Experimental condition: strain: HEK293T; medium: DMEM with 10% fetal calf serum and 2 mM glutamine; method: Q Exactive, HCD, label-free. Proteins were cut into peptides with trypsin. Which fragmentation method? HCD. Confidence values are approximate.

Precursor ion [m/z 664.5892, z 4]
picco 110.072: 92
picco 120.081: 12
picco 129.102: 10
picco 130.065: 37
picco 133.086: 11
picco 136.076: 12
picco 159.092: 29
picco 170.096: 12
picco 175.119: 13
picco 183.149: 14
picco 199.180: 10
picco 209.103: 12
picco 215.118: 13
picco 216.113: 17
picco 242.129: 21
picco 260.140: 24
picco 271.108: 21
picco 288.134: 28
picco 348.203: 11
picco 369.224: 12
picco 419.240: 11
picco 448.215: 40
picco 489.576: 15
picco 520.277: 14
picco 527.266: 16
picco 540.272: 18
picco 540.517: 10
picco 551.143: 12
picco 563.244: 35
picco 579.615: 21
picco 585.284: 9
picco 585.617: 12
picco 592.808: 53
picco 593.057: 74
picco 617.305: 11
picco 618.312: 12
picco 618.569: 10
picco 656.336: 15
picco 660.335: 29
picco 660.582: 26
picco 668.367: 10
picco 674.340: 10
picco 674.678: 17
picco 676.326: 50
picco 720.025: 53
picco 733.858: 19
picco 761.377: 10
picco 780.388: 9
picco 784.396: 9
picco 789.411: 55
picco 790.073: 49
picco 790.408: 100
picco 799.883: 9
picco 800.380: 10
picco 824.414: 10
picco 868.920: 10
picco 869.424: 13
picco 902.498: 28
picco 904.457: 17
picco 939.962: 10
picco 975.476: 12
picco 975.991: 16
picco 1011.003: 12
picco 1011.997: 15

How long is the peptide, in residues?
Its length is 25 residues.

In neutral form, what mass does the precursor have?
M = (m/z − 1.00728) × 4 = 2654.328 Da.

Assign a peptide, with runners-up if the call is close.
WTPLHAAAASGHTDSLHLLIDSGER
Match probability: 0.99

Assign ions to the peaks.
ion	m/z
y23+++ 13C	790.408
immonium H	110.072
y23++++ 13C	593.057
y7	789.411
y21+++	720.025
y23++++	592.808
y6	676.326
y23+++	790.073
y4	448.215
y5	563.244
immonium W	159.092
precursor-NH3++++	660.335
b2	288.134
y8	902.498
precursor-NH3++++ 13C	660.582
a2	260.140
y16+++	579.615
y17++	904.457
y20+++ 13C	674.678
y9++	520.277
y16++ 13C	869.424
y1	175.119
internal-HA	209.103
y20++	1011.003
b17+++ 13C	585.617
y19++	975.476
internal-PLH	348.203
internal-PLHA	419.240
y18++	939.962
b16-H2O++ 13C	800.380
y20+++	674.340
y16++	868.920
b16-H2O++	799.883
b17+++	585.284